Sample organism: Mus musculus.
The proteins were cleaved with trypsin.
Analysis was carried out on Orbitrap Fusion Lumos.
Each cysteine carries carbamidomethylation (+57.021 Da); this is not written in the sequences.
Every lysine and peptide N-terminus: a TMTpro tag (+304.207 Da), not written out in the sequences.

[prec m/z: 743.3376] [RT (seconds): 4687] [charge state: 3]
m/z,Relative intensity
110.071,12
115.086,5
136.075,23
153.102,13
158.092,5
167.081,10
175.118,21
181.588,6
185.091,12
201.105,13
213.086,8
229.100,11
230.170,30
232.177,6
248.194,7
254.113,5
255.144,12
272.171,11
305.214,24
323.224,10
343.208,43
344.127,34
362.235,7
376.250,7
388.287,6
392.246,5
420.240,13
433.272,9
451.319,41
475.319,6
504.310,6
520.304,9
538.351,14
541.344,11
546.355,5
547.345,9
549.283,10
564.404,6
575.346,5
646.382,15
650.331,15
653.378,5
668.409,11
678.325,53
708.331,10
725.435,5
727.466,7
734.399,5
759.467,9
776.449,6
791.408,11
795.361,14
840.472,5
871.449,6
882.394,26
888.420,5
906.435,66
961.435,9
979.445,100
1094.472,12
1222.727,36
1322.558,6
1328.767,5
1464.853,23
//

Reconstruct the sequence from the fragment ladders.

The neutral mass is 2226.991 Da for the 3+ precursor at m/z 743.3376.

y series, reading in from the C-terminus, initial value water plus a proton (19.018):
y1 175.118: +156.100 = R
y2 272.171: +97.053 = P
y3 343.208: +71.037 = A
y 708.331: +365.123 = a gap (residues unknown)
y 795.361: +87.030 = S
y 882.394: +87.033 = S
y 979.445: +97.051 = P
y 1094.472: +115.027 = D
y 1322.558: +228.086 = a gap that could be M + P, or N + N
Gap from the last y ion to MH+: 905.44 = a gap (residues unknown)

b ions read from the N-terminal end; the starting point is a proton (1.007):
b1 420.240: +419.233 = D with the terminal +304.21
b2 549.283: +129.043 = E
b3 678.325: +129.042 = E
b4 791.408: +113.083 = L/I
b5 906.435: +115.027 = D

Partial sequence: DEELD[228.086 Da]DPSS[365.123 Da]APR. Mass does not tell L from I, so L stands for either.

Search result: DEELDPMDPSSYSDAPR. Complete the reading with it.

228.086 Da is PM, whose residues add up to 228.093.
365.123 Da is YSD, whose residues add up to 365.122.
Total: 2226.991 Da calculated, 2226.991 Da from the precursor.

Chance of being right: 0.99
Ions assigned:
136.075	immonium Y
158.092	y1-17
167.081	internal PS-18
175.118	y1
185.091	internal PS
201.105	internal PM-28
213.086	internal DP
229.100	internal PM
255.144	y2-17
272.171	y2
305.214	whole tag
343.208	y3
344.127	internal DPM
392.246	a1
420.240	b1
549.283	b2
650.331	a3
678.325	b3
708.331	y6
791.408	b4
795.361	y7
882.394	y8
888.420	b5-18
906.435	b5
961.435	y9-18
979.445	y9
1094.472	y10
1322.558	y12
Further peaks fit a co-eluting peptide: KINEELESQYQQSMDSK (4+, m/z 743.15): y1 451.319, y2 538.351, y3 653.378, y5 871.449, b5 1222.727, b7 1464.853